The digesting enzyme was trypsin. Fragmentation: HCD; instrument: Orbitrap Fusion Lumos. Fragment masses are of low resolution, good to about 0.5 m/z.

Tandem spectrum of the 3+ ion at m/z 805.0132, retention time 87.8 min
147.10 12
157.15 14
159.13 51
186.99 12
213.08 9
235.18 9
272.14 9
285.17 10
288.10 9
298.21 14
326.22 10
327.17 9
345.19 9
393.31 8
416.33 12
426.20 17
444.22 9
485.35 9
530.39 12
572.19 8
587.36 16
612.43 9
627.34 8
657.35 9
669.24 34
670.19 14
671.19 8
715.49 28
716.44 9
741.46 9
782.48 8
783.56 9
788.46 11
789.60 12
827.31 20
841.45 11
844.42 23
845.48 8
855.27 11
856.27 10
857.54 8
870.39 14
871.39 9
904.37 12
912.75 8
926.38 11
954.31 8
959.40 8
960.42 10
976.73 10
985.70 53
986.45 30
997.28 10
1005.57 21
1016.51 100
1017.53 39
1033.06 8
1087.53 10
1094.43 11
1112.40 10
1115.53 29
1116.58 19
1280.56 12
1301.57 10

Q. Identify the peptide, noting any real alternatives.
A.
1. VGTGEPC[Nethylmaleimide]C[Nethylmaleimide]DWVGDEGAGHFVK: very high, 99%

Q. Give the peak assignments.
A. 147.10 y1, 157.15 b2, 159.13 imm(W), 393.31 y3, 426.20 b5-H2O, 444.22 b5, 530.39 y4, 587.36 y5, 715.49 y7, 716.44 y7+i, 844.42 y8, 845.48 y8+i, 959.40 y9, 985.70 y16²⁺, 997.28 b8, 1016.51 y10, 1017.53 y10+i, 1094.43 b9-H2O, 1112.40 b9, 1115.53 y11, 1116.58 y11+i, 1301.57 y12

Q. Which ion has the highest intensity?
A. The identity of the m/z 1016.51 peak is y10: the last 10 residues (GDEGAGHFVK), charge 1+.